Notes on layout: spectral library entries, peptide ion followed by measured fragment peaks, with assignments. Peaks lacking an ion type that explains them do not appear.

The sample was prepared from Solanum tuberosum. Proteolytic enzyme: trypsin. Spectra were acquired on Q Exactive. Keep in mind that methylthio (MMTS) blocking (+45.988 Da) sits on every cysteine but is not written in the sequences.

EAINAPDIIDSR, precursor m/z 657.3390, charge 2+
102.054;11 (a(1)) | 158.094;13 (y(1)-NH3) | 175.119;32 (y(1)) | 262.152;70 (y(2)) | 481.241;15 (b(5)-H2O) | 603.347;30 (y(5)) | 815.426;100 (y(7)) | 886.463;22 (y(8))
1000.506;38 (y(9))
Probability: 0.99

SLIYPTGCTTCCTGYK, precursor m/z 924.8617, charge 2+
136.077;34 (Y immonium) | 173.126;44 (a(2)) | 201.124;100 (b(2)) | 314.208;50 (b(3)) | 367.196;6 (y(3)) | 468.245;6 (y(4)) | 617.239;5 (y(5)) | 686.728;7 (y(12)++)
766.239;6 (y(6)) | 1174.356;9 (y(10)) | 1275.399;7 (y(11)) | 1372.452;15 (y(12))
Probability: 0.99

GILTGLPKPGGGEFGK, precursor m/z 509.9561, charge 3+
120.082;14 (F immonium) | 129.103;71 (y(1)-H2O) | 143.119;100 (a(2)) | 147.112;10 (y(1)) | 171.113;31 (b(2)) | 186.125;5 (y(2)-H2O) | 187.145;11 (internal LT-CO) | 197.127;6 (internal LT-H2O)
204.135;12 (y(2)) | 215.140;17 (internal LT) | 226.155;63 (internal PK) | 254.150;18 (internal LTG-H2O) | 272.161;10 (internal LTG) | 284.196;6 (b(3)) | 351.202;12 (y(3)) | 398.168;7 (internal PGGGE)
487.257;6 (y(10)++) | 651.309;7 (y(7)) | 730.351;5 (y(8)-H2O) | 748.361;83 (y(8)) | 876.457;6 (y(9)) | 973.510;28 (y(10))
Probability: 0.99

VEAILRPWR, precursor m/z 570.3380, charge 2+
102.056;44 (E immonium) | 159.092;62 (W immonium) | 175.120;100 (y(1)) | 229.119;90 (b(2)) | 300.156;65 (b(3)) | 456.282;72 (y(7)++) | 458.251;53 (y(3)) | 597.325;24 (y(4)-NH3)
710.410;57 (y(5)-NH3) | 823.494;21 (y(6)-NH3) | 894.531;56 (y(7)-NH3) | 1023.574;25 (y(8)-NH3)
Probability: 0.98